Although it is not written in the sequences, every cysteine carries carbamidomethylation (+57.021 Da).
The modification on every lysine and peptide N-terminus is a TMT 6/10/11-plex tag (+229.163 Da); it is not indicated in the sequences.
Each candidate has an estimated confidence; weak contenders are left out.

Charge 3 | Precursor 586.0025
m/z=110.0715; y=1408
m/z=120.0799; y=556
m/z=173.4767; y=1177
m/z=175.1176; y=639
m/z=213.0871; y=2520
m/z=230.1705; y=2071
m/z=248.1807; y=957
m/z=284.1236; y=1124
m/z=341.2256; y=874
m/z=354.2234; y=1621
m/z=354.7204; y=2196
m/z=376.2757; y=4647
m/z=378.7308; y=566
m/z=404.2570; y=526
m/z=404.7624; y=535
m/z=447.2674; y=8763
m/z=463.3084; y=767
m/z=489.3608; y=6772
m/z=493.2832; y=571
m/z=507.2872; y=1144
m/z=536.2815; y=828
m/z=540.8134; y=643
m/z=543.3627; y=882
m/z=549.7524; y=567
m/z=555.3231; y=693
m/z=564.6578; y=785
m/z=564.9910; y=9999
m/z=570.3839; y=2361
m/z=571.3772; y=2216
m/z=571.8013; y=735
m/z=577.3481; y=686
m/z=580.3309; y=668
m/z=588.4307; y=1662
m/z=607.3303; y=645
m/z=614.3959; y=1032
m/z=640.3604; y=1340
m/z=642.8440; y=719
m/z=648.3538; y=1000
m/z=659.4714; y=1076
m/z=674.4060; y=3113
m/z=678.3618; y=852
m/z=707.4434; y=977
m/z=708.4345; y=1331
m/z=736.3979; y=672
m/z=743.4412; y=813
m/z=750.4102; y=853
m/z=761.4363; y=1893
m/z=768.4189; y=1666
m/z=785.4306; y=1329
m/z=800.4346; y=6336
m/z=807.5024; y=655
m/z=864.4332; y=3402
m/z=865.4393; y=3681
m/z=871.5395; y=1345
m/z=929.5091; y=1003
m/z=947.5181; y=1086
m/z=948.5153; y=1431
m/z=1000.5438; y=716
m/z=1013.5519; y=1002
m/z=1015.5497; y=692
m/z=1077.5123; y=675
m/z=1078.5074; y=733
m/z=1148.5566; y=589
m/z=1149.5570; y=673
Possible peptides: {"RGEALAGEEAAALLR": "highly likely, 90%"}
PTMs: only the fixed ones
Elemental formula: C72[13C]4H131N22[15N]O24
Precursor error: +0.8 ppm
Backbone bonds with an ion: 8 of 14
Measured neutral mass: 1754.986 Da
Ion assignments: y(1) 175.12; tag ion 230.17; b(5)²⁺ 378.73; b(8)²⁺ 507.29; y(5) 543.36; b(9)²⁺ 571.80; precursor-NH3³⁺ 580.33; b(10)²⁺ 607.33; y(6) 614.40; b(11)²⁺ 642.84; y(13)-H2O²⁺ 648.35; b(12)²⁺ 678.36; y(7) 743.44; y(9) 929.51; y(10) 1000.54; b(8) 1013.55
Likely interfering peptide: ILNHVWSPNSK, charge 3, m/z 585.01; its peaks: y(1) 376.28; y(2) 463.31; b(3) 570.38; y(3) 577.35; y(4) 674.41; b(4) 707.44; y(5) 761.44; y(6) 947.52

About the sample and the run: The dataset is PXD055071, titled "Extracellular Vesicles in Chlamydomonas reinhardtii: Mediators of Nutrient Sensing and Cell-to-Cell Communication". Taxonomy: Chlamydomonas reinhardtii. Conditions of this sample: material: extracellular vesicles from culture medium. The proteins were cleaved with trypsin. Setup: Orbitrap Fusion, HCD.